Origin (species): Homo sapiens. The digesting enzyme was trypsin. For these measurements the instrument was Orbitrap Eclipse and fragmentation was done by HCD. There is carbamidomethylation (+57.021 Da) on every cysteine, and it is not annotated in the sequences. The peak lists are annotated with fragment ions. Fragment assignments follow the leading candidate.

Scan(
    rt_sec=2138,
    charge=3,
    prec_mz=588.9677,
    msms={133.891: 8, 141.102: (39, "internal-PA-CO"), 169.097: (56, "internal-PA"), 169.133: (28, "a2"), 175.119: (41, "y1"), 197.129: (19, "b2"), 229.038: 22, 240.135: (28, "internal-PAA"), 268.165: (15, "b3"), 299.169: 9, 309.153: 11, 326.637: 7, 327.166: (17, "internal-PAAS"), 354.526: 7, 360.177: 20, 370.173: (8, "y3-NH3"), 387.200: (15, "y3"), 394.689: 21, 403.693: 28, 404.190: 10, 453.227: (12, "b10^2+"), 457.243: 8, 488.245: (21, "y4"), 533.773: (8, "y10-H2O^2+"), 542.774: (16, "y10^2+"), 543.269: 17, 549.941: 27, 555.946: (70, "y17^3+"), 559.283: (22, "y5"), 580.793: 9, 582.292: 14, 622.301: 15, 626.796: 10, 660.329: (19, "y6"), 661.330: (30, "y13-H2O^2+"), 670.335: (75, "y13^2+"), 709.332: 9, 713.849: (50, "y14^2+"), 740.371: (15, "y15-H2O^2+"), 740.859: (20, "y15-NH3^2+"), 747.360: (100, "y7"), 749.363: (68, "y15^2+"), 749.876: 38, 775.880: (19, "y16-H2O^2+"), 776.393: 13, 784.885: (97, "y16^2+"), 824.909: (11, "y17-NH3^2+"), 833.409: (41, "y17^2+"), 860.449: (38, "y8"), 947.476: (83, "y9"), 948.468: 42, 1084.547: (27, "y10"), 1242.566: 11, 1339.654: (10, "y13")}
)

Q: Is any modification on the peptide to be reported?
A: No, nothing to report.

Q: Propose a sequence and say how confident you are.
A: VPAASPSAHSISTATPDR (prob. 99%)